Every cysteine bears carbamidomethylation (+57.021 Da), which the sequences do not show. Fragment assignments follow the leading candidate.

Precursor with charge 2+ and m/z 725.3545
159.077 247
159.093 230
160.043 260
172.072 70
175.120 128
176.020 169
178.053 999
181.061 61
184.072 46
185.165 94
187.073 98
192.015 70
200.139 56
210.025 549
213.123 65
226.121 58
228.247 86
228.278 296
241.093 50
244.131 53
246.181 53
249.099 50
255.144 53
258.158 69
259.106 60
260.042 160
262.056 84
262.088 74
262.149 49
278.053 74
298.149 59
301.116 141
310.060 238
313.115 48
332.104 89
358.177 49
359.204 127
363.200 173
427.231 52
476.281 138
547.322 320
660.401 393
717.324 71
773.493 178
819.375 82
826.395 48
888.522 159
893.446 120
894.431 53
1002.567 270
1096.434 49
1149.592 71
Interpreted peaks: 660.401 y6, 547.322 y5, 1002.567 y9, 159.077 a2, 773.493 y7, 363.200 y3, 888.522 y8, 301.116 b3, 476.281 y4, 175.120 y1, 187.073 b2, 1149.592 y10, 262.149 y2
Proposed sequence: DANM[+15.9949]NDILALTSR
Assignment confidence: 99%
Mods: oxidation on M4 | Matched intensity: 32% | Bond coverage: 11 of 12 | Precursor neutral mass: 1448.694 Da | Order taken from the database: D1-A2

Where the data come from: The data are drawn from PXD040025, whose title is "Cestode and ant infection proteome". Organism: Temnothorax nylanderi. Protease: trypsin. Fragmentation was carried out by HCD, with Q Exactive HF as the instrument.